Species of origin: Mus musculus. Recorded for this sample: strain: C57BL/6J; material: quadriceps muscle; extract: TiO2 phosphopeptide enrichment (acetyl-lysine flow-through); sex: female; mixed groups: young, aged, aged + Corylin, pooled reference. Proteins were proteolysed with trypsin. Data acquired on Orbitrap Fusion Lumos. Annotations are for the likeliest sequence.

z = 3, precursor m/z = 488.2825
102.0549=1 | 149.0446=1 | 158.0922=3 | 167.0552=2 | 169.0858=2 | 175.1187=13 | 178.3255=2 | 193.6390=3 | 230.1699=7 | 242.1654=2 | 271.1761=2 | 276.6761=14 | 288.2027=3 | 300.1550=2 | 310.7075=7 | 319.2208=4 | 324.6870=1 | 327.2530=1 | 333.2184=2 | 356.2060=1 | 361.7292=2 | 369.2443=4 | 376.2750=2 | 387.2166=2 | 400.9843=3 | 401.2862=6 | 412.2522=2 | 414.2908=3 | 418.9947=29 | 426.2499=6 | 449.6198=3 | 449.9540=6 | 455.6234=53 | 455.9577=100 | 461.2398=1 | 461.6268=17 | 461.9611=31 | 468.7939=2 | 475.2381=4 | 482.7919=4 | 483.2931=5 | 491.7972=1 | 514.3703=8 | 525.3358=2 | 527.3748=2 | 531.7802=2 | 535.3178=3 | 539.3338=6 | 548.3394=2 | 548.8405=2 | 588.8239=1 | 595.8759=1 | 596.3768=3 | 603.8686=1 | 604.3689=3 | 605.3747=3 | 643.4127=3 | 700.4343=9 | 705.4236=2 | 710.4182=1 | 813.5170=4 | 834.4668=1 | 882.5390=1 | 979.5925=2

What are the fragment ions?
175.1187 [y1 +R] | 288.2027 [y2 +L] | 401.2862 [y3 +L] | 514.3703 [y4 +L] | 643.4127 [y5 +E] | 700.4343 [y6 +G] | 813.5170 [y7 +L] | 193.6390 [b1^2 +[+229.1629]-R] | 242.1654 [b2^2 +P] | 475.2381 [b6^2] | 531.7802 [b7^2 +L] | 158.0922 [y1-NH3] | 271.1761 [y2-NH3] | 882.5390 [y8-H3PO4] | 979.5925 [y9-H3PO4] | 276.6761 [b3-H3PO4^2] | 333.2184 [b4-H3PO4^2] | 361.7292 [b5-H3PO4^2] | 426.2499 [b6-H3PO4^2] | 482.7919 [b7-H3PO4^2] | 539.3338 [b8-H3PO4^2] | 595.8759 [b9-H3PO4^2] | 455.6234 [precursor-H3PO4^3] | 300.1550 [int. LGE] | 102.0549 [Imm-E] | 230.1699 [intact tag] | 483.2931 [b7-H3PO4^2+i]

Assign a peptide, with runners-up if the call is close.
1) [+229.1629]-RPS[+79.9663]LGELLLR (near certain)

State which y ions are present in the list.
y1, y2, y3, y4, y5, y6 and y7.

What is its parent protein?
FHF complex subunit HOOK-interacting protein 1B (Fhip1b, Q3U2I3), residues 861 to 870.

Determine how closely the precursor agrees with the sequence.
By calculation the m/z is 488.2830, which means an error of -1.0 ppm.